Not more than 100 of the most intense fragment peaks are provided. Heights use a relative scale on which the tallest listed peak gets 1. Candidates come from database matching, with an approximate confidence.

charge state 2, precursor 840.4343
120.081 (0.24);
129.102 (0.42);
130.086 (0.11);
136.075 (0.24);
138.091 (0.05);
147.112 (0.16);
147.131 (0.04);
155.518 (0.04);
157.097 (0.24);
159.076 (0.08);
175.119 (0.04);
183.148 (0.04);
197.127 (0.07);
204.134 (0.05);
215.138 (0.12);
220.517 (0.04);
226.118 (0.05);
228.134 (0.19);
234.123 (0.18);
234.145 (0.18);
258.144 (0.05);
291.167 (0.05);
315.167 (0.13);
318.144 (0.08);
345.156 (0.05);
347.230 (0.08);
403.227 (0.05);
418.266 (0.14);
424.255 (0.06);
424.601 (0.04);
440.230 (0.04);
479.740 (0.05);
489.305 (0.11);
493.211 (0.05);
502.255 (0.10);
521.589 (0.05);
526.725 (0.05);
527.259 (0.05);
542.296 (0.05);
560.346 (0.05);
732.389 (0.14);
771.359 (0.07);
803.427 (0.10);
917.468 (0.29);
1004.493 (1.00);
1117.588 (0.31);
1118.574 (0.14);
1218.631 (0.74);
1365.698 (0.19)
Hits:
* GVASFTLSNAD(cam)AAALSK (confidence 90%)
PTMs: carbamidomethylation on D11 | Monoisotopic mass: 1678.8526 Da | Mass error: +0.9 ppm | Bonds covered: 15 of 16 | Source protein: Putative metalloprotease (SAMN05444388_103210, A0A1M5KTU8) | Protein positions: 37-53 | Taxon: Flavobacterium johnsoniae | Measured neutral mass: 1678.854 Da | Order not shown by the fragments: G1-V2
Marked peaks:
m/z 1004.493: y(10)
m/z 1218.631: y(12)
m/z 129.102: a(2)
m/z 1117.588: y(11)
m/z 917.468: y(9)
m/z 157.097: b(2)
m/z 120.081: F immonium
m/z 1365.698: y(13)
m/z 228.134: b(3)
m/z 234.145: y(2)
m/z 147.112: y(1)
m/z 418.266: y(4)
m/z 732.389: y(7)
m/z 315.167: b(4)
m/z 215.138: internal TL
m/z 489.305: y(5)
m/z 130.086: y(1)-NH3
m/z 803.427: y(8)
m/z 347.230: y(3)
m/z 159.076: internal AS
m/z 197.127: internal TL-H2O
m/z 560.346: y(6)
m/z 258.144: internal VAS

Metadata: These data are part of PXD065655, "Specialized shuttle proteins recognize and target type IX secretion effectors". The sample derives from Flavobacterium johnsoniae. Conditions of this sample: strain: CJ1827 (streptomycin-resistant derivative of ATCC 17061); material: cell lysate; medium: Casitone Yeast Extract (CYE); extract: anti-GFP co-immunoprecipitation after DSSO cross-linking. Protease for the digest: trypsin. Data acquired on Q Exactive Plus. Fragment m/z values are singly charged equivalents where a charge could be assigned, and as recorded otherwise.